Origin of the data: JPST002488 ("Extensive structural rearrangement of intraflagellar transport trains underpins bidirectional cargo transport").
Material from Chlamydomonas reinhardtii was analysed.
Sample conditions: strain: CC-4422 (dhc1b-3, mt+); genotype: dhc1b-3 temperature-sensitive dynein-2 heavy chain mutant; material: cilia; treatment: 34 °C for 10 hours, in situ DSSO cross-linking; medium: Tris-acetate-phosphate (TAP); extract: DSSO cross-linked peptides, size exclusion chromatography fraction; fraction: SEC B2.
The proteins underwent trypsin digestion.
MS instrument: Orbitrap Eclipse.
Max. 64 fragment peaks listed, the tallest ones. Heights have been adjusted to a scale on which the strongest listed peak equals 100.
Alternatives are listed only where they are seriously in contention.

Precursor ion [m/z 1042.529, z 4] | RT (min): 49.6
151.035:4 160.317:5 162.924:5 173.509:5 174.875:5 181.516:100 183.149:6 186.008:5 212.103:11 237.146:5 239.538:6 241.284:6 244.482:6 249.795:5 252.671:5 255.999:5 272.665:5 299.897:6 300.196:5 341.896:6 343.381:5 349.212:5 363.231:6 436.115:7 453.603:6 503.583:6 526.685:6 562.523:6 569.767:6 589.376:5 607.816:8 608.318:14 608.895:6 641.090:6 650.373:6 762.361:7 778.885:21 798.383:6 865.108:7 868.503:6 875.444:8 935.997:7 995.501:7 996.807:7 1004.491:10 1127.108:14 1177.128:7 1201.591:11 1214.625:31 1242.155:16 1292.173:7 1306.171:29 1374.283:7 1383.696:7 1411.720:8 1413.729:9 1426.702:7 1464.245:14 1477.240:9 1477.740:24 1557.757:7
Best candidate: LAGEDSLRDSGVPFAVVRPTALTEEPGGMPLELDQGDTVK
ID confidence: 60%
Peak labels:
  212.103 internal-PGG
  607.816 y11 2+
  762.361 y7
  778.885 y15 2+
  875.444 y8
  1004.491 y9
  1177.128 b23 2+
  1214.625 y11
  1306.171 b25 2+
  1411.720 b28 2+
  1426.702 b14-H2O
  1477.240 b29 2+
  1477.740 b29 2+ 13C